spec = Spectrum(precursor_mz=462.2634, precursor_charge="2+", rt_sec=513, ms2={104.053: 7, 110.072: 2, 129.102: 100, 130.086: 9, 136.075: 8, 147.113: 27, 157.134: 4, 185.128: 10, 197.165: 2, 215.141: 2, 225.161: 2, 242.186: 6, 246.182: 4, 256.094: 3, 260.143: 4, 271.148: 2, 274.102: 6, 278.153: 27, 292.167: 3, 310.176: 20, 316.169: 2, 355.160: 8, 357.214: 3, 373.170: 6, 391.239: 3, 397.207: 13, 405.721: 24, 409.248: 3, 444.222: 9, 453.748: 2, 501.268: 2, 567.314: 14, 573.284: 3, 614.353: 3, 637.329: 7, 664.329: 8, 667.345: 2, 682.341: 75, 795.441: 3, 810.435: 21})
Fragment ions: 147.113 y1, 310.176 y2, 409.248 y3, 567.314 y5, 682.341 y6, 810.435 y7, 405.721 y7++, 242.186 b2, 357.214 b3, 614.353 b6, 129.102 y1-H2O, 130.086 y1-NH3, 292.167 y2-H2O, 664.329 y6-H2O, 225.161 b2-NH3, 397.207 b4-NH3, 453.748 parent-NH3++, 256.094 int DGT-H2O, 274.102 int DGT, 373.170 int DGTV, 136.075 Imm-Y
Sequence: LKDGTVYK
Match probability: 0.99
Formula: C42H70N10O13
Calculated monoisotopic mass: 922.5124 Da
Precursor mass error: -0.1 ppm
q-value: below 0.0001
Protein match: Uncharacterized protein (Amuc_1473, B2UL22)
Position in protein: 23-30
Order not shown by the fragments: G4-T5

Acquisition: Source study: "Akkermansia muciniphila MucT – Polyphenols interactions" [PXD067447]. This one is from Akkermansia muciniphila ATCC BAA-835. Sample details: strain: MucT (ATCC BAA-835); material: cells; medium: basal medium; treatment: vehicle control; time: 21 h. Protease used: trypsin. Fragmentation: HCD; instrument: Orbitrap Exploris 480.